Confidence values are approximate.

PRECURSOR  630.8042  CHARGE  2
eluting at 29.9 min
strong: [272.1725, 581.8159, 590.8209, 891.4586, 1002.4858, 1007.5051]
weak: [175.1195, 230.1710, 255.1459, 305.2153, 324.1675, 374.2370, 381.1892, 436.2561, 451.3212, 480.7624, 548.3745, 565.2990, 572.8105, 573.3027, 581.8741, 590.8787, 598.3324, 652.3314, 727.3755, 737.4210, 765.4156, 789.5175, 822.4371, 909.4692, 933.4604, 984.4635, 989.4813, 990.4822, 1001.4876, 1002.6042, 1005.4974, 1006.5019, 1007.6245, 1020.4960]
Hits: {"[TMTpro]-MESLGS[Phospho]PR": "secure, 99%"}
Mods: a TMTpro tag on the N-terminus and phosphorylation on S6 | Intensity explained: 56% | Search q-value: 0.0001 | Precursor neutral mass: 1259.594 Da | Residues whose order the peaks leave open: none
Labelled peaks:
ion	m/z
precursor-98^2	581.82
y2	272.17
b6-98	891.46
y1	175.12
b3	652.33
b4	765.42
b2	565.30
y6-98	598.33
b1	436.26
b5	822.44
y2-17	255.15
intact tag	305.22
a4	737.42
y7-98	727.38

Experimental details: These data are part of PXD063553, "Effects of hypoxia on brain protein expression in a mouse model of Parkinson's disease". Sample: Mus musculus. Substantia nigra lysed in urea/SDS EPPS buffer, reduced, alkylated, SP3 cleanup, Lys-C/trypsin digestion, TMTpro labelling and pooling; Fe-NTA phosphopeptide enrichment, flow-through for total proteome with basic reversed-phase fractionation; Orbitrap Fusion Lumos/Eclipse LC-MS/MS. Sample conditions: strain: C57BL/6J; material: substantia nigra; extract: phosphopeptide enrichment (Fe-NTA); method: TMTpro multiplex, Orbitrap LC-MS/MS; mixed conditions: alpha-synuclein monomer or preformed fibril injection, normoxia (21% oxygen) or hypoxia (11% oxygen). Proteins were subjected to digestion with trypsin. Spectra were acquired by HCD fragmentation.